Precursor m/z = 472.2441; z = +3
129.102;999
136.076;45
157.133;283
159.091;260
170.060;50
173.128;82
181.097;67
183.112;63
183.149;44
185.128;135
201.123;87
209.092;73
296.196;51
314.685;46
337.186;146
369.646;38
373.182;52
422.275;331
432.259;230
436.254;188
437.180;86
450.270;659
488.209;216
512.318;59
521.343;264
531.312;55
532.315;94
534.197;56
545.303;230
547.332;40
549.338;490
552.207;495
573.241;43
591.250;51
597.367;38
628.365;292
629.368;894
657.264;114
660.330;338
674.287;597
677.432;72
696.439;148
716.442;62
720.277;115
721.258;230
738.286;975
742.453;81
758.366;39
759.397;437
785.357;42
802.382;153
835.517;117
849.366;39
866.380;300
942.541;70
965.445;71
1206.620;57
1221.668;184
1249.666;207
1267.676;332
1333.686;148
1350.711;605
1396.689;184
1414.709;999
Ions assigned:
437.180  y3
552.207  y4
738.286  y5
369.646  y5²⁺
866.380  y6
965.445  y7
1206.620  y9
209.092  b2
337.186  b3
450.270  b4
549.338  b5
677.432  b6
432.259  b7²⁺
1249.666  b10
373.182  y3-CH4SO
488.209  y4-CH4SO
534.197  y4-H2O
674.287  y5-CH4SO
720.277  y5-H2O
721.258  y5-NH3
802.382  y6-CH4SO
532.315  b5-NH3
181.097  a2
422.275  a4
521.343  a5
1221.668  a10
1414.709  prec
573.241  int WDRD
159.091  Imm-W
Proposed sequence: (pyro)-QPKIVKWDRDM(ox), 99%
Mods: cyclisation to pyroglutamate on the N-terminus and oxidation on M11 | Elemental formula: C63H99N17O18S | Monoisotopic mass: 1413.7075 Da | Matched intensity: 54% | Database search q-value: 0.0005 | Neutral mass: 1413.710 Da | Order not shown by the fragments: Q1-P2, R9-D10

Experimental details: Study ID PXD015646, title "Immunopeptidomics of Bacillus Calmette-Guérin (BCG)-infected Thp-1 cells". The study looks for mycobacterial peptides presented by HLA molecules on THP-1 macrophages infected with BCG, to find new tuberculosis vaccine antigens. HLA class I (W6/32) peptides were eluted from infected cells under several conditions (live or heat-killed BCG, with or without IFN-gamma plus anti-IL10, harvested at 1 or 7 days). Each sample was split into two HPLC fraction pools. Sample conditions: organism: Homo sapiens infected with Mycobacterium bovis BCG; strain: THP-1; material: macrophage-like cells (PMA-differentiated); treatment: infection with BCG-GFP; extract: HLA class I-bound peptides (W6/32 immunoprecipitation); fraction: pooled even HPLC fractions. Digestion protocol: none (no protease). Which instrument? Orbitrap Fusion Lumos.